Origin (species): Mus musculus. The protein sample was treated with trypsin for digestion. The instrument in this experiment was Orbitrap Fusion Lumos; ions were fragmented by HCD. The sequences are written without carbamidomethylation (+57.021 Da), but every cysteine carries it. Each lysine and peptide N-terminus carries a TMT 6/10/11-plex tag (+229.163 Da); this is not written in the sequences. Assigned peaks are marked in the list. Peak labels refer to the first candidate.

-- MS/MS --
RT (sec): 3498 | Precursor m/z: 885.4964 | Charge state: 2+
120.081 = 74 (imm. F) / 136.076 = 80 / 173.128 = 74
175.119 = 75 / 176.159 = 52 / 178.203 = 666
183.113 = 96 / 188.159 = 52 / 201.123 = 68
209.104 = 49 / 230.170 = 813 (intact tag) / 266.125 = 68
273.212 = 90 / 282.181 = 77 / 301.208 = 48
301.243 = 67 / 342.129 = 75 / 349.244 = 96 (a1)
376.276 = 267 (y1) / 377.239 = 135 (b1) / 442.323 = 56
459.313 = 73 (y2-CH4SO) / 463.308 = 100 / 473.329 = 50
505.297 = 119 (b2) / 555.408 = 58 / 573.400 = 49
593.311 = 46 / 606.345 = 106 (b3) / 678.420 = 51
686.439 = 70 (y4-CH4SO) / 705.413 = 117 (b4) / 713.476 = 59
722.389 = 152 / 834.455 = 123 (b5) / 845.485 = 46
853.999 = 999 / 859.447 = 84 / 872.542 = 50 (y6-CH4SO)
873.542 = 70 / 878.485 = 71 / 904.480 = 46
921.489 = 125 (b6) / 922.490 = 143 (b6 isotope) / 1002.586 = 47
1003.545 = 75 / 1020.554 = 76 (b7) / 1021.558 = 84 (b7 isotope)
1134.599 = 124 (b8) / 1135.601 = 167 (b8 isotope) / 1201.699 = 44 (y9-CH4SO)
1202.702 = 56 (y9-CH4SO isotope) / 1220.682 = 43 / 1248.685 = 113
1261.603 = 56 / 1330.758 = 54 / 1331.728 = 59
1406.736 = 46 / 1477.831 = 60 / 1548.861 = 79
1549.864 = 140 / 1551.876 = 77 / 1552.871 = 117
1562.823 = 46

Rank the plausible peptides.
{"FQTVESVNLM(ox)K": "confident"}

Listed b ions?
b1, b2, b3, b4, b5, b6, b7 and b8.

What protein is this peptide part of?
Platelet-activating factor acetylhydrolase 2, cytoplasmic (Pafah2, Q8VDG7), residues 283 to 293.